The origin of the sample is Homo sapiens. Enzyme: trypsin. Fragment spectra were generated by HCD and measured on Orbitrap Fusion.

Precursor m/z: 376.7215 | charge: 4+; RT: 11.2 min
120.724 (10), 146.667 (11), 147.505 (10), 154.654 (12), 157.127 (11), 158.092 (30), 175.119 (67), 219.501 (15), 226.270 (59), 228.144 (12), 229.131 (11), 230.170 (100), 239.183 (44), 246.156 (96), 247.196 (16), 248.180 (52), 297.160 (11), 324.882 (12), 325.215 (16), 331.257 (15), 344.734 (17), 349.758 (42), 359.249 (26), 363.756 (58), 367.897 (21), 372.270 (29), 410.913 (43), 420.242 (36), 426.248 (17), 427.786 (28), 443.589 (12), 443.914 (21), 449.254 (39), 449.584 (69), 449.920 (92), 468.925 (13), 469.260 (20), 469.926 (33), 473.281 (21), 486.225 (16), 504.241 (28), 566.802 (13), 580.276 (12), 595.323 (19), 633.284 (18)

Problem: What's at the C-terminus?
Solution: It is arginine (R).

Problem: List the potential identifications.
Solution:
1. [+229.1629]-RK[+229.1629]QEEEAR (almost certain)

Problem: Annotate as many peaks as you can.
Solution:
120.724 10 ?
146.667 11 ?
147.505 10 ?
154.654 12 ?
157.127 11 ?
158.092 30 y1-NH3
175.119 67 y1
219.501 15 ?
226.270 59 ?
228.144 12 y2-H2O
229.131 11 y2-NH3
230.170 100 intact tag
239.183 44 ?
246.156 96 y2
247.196 16 ?
248.180 52 ?
297.160 11 ?
324.882 12 ?
325.215 16 ?
331.257 15 ?
344.734 17 ?
349.758 42 ?
359.249 26 ?
363.756 58 b2-NH3(2+)
367.897 21 ?
372.270 29 b2(2+)
410.913 43 ?
420.242 36 b6(3+)
426.248 17 ?
427.786 28 b3-NH3(2+)
443.589 12 ?
443.914 21 ?
449.254 39 ?
449.584 69 ?
449.920 92 ?
468.925 13 ?
469.260 20 ?
469.926 33 ?
473.281 21 ?
486.225 16 y4-H2O
504.241 28 y4
566.802 13 ?
580.276 12 ?
595.323 19 ?
633.284 18 y5

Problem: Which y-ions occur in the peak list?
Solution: y1, y2, y4 and y5.

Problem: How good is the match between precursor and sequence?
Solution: By calculation the m/z is 376.7215, which means an error of -0.1 ppm.